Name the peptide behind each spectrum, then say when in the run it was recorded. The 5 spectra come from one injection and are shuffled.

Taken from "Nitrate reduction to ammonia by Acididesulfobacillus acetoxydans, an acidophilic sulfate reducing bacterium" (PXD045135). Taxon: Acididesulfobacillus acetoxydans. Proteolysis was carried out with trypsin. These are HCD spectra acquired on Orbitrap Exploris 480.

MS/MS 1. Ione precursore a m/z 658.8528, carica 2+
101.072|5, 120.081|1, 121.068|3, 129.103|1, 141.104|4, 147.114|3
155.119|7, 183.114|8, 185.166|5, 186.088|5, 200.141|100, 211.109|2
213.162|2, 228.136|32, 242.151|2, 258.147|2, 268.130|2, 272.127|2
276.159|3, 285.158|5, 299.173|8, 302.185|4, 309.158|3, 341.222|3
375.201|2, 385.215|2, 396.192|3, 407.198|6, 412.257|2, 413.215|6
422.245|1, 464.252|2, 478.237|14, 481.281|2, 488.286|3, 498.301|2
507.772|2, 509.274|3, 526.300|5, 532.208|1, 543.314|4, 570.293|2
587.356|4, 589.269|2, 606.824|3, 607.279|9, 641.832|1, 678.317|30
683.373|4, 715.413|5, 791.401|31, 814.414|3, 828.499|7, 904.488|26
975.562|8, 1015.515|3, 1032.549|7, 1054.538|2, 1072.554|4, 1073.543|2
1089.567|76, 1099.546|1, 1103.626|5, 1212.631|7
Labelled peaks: y1 +K = 147.114 | y2 +E = 276.159 | y3 +M = 407.198 | y4 +A = 478.237 | y5 +E = 607.279 | y6 +A = 678.317 | y7 +I = 791.401 | y8 +L = 904.488 | y9 +Q = 1032.549 | y10 +G = 1089.567 | b2 +NI = 228.136 | b3 +G = 285.158 | b4 +Q = 413.215 | b5 +L = 526.300 | y1-H2O = 129.103 | y2-H2O = 258.147 | y5-H2O = 589.269 | y9-NH3 = 1015.515 | y9-H2O++ = 507.772 | b2-NH3 = 211.109 | b3-NH3 = 268.130 | b4-NH3 = 396.192 | b5-NH3 = 509.274 | a2 = 200.141 | internal-GQ = 186.088 | internal-QL = 242.151 | internal-AEA = 272.127 | internal-IGQ = 299.173 | internal-IGQL = 412.257 | Q immonium = 101.072
What it could be:
1. NIGQLIAEAMEK - confident
Further peaks fit a co-eluting peptide: VLQFLQVLAER [z=2] - b2 = 213.162 | b3 = 341.222 | y3 = 375.201 | y4 = 488.286 | y5 = 587.356 | y6 = 715.413 | b7 = 828.499 | y8 = 975.562 | y9 = 1103.626
Recorded at 40.3 min

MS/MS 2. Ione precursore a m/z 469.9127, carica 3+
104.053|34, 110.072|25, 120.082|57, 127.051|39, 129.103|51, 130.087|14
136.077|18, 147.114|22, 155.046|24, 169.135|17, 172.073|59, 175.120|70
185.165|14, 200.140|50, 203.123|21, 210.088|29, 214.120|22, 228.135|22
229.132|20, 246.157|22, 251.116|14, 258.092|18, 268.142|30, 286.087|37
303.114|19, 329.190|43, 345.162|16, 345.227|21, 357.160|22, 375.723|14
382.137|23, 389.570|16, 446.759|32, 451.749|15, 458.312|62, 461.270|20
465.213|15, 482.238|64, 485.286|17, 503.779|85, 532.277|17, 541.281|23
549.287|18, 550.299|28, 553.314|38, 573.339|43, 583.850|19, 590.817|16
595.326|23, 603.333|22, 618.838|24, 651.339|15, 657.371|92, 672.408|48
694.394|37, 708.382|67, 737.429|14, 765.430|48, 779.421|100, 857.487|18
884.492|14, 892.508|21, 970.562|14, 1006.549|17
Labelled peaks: y1 +K = 147.114 | y6 = 708.382 | y7 +A = 779.421 | y8 +L = 892.508 | y8++ = 446.759 | y9 +N = 1006.549 | y9++ = 503.779 | y10++ +V = 553.314 | y11++ +M = 618.838 | b2 +GN = 172.073 | b3 +M = 303.114 | y1-H2O = 129.103 | y1-NH3 = 130.087 | b2-NH3 = 155.046 | b3-NH3 = 286.087 | internal-NMV = 345.162 | M immonium = 104.053 | Y immonium = 136.077
What it could be:
1. GNMVNLAGYRGQK - confident
Recorded at 15.5 min

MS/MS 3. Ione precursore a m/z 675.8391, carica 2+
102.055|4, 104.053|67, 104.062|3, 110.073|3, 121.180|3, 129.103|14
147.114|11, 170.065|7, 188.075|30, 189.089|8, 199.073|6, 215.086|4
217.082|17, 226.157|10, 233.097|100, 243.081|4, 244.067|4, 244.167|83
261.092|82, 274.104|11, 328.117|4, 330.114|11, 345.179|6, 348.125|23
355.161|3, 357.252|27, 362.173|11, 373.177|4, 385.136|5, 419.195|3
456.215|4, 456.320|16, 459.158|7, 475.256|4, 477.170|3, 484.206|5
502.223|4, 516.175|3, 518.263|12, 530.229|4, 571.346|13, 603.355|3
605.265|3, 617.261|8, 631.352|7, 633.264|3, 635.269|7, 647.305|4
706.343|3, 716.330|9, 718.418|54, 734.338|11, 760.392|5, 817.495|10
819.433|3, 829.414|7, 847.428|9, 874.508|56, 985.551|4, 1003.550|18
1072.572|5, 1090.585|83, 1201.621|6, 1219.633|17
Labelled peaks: y1 +K = 147.114 | y2 +P = 244.167 | y3 +L = 357.252 | y4 +V = 456.320 | y5 +D = 571.346 | y6 +F = 718.418 | y7 +V = 817.495 | y8 +G = 874.508 | y9 +E = 1003.550 | y10 +S = 1090.585 | y11 +E = 1219.633 | b2 +ME = 261.092 | b3 +S = 348.125 | b4 +E = 477.170 | b6 +GV = 633.264 | y1-H2O = 129.103 | y2-H2O = 226.157 | y9-H2O = 985.551 | y10-H2O = 1072.572 | y11-H2O = 1201.621 | b2-H2O = 243.081 | b3-H2O = 330.114 | b4-H2O = 459.158 | b5-H2O = 516.175 | a2 = 233.097 | a6 = 605.265 | internal-ES-CO = 189.089 | internal-ES-H2O = 199.073 | internal-ES = 217.082 | internal-SEG = 274.104 | internal-VFD = 362.173 | internal-SEGV = 373.177 | internal-GVFD = 419.195 | internal-FDVL = 475.256 | E immonium = 102.055 | M immonium = 104.053
What it could be:
1. MESEGVFDVLPK - confident
Recorded at 30.7 min

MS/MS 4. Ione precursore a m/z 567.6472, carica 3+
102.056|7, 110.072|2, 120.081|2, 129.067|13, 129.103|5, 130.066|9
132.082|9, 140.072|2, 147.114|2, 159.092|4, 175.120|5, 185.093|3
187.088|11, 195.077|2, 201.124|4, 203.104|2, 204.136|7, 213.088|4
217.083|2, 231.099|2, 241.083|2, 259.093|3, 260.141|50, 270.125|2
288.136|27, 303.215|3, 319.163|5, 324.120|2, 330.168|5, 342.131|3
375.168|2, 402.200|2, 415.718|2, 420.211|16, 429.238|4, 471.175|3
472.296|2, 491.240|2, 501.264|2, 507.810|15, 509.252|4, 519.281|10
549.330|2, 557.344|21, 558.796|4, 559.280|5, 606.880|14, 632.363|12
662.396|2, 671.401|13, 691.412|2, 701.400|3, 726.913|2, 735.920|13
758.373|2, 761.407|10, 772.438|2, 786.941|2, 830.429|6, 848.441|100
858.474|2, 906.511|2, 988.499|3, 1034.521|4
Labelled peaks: y1 +R = 175.120 | y2 +K = 303.215 | y7++ = 472.296 | y8++ +A = 507.810 | y9++ +V = 557.344 | y10++ +V = 606.880 | y11++ +E = 671.401 | y12++ +E = 735.920 | b2 +ET = 231.099 | y11-H2O++ = 662.396 | y12-H2O++ = 726.913 | b2-H2O = 213.088 | b3-H2O = 342.131 | b4-H2O = 471.175 | a1 = 102.056 | a2 = 203.104
What it could be:
1. ETEEVVAELIREKR - confident
Recorded at 23.8 min

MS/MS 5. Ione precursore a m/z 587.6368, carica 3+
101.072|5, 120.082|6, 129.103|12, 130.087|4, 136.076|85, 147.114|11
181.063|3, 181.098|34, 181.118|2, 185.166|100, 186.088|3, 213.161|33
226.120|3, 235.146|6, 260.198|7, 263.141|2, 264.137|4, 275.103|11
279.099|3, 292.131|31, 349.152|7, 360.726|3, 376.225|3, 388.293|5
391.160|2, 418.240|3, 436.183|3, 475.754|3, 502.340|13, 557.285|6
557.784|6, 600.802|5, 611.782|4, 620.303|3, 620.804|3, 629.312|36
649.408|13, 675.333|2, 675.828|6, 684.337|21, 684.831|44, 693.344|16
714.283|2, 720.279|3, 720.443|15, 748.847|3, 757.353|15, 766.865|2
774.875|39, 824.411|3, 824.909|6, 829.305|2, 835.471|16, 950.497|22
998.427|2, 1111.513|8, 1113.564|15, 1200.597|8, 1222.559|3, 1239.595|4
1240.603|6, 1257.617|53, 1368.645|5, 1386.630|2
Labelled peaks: y1 +K = 147.114 | y2 +L = 260.198 | y3 +K = 388.293 | y4 +N = 502.340 | y5 +F = 649.408 | y6 +A = 720.443 | y6++ = 360.726 | y7 +D = 835.471 | y7++ = 418.240 | y8 +D = 950.497 | y8++ = 475.754 | y9 +Y = 1113.564 | y9++ = 557.285 | y10 +S = 1200.597 | y10++ = 600.802 | y11 +G = 1257.617 | y11++ = 629.312 | y12++ +Q = 693.344 | y13++ +Y = 774.875 | y14++ +V = 824.411 | b2 +LV = 213.161 | b3 +Y = 376.225 | y1-H2O = 129.103 | y1-NH3 = 130.087 | y11-H2O = 1239.595 | y11-NH3 = 1240.603 | y11-H2O++ = 620.303 | y11-NH3++ = 620.804 | y12-NH3 = 1368.645 | y12-H2O++ = 684.337 | y12-NH3++ = 684.831 | a2 = 185.166 | internal-QG = 186.088 | internal-VY-CO = 235.146 | internal-VY = 263.141 | internal-YQ-CO = 264.137 | internal-YD = 279.099 | internal-YQ = 292.131 | internal-YQG = 349.152 | internal-YQGS = 436.183 | Q immonium = 101.072 | F immonium = 120.082 | Y immonium = 136.076 | y9++ M+1 = 557.784
What it could be:
1. LVYQGSYDDAFNKLK - confident
Recorded at 25.2 min